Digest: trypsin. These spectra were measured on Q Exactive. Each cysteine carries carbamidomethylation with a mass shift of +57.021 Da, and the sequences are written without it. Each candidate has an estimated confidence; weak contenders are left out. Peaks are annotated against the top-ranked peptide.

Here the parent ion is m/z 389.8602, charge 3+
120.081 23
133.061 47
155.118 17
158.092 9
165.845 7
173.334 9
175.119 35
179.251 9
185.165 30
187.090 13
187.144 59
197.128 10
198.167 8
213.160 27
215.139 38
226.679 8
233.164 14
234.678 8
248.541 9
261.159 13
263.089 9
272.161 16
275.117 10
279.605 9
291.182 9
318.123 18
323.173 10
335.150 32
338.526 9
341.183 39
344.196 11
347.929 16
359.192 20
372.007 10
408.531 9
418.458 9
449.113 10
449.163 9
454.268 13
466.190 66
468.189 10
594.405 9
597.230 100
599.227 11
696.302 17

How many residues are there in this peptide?
It contains 10 residues.

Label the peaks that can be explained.
175.119 [y1], 335.150 [y2], 466.190 [y3], 597.230 [y4], 696.302 [y5], 215.139 [b2], 272.161 [b3], 359.192 [b4], 158.092 [y1-NH3], 318.123 [y2-NH3], 449.163 [y3-NH3], 197.128 [b2-H2O], 341.183 [b4-H2O], 454.268 [b5-H2O], 187.144 [a2], 185.165 [internal IV-CO], 213.160 [internal IV], 263.089 [internal MM]

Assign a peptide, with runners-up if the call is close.
TLGSIVMMCR [very strong]

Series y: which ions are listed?
y1, y2, y3, y4 and y5.

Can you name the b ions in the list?
b2, b3 and b4.